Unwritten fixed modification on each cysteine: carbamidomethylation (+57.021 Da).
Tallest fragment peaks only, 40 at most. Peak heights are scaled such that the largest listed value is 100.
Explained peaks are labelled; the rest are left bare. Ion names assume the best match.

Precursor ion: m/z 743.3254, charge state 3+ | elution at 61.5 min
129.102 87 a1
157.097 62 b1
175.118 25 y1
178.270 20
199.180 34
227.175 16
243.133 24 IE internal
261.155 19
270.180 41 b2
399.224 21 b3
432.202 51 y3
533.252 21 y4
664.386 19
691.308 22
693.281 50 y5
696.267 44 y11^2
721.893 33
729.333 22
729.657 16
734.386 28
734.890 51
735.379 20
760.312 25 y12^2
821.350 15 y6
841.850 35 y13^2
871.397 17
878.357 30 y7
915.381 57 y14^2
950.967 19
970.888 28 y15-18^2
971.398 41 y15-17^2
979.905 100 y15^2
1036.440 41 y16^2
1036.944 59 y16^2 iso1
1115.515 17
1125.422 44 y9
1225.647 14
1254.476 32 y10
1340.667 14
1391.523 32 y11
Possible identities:
  [+43.0058]-LIEFYKHESCGQCTPCR, probable, 85%
Mods: carbamylation on the N-terminus; Chemical formula: C93H142N28O30S3; Monoisotopic mass: 2226.9609 Da; Precursor error: -2.9 ppm; Matched intensity: 72%; Bond coverage: 14 of 16; Protein's organism: Mus musculus

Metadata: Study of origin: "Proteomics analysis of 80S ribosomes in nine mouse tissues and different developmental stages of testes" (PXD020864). Sample species: Mus musculus. Sample conditions: material: kidney; time: adult; extract: 80S ribosome (monosome) proteins. Digestion protease: trypsin. Acquired on Orbitrap Fusion Lumos with HCD.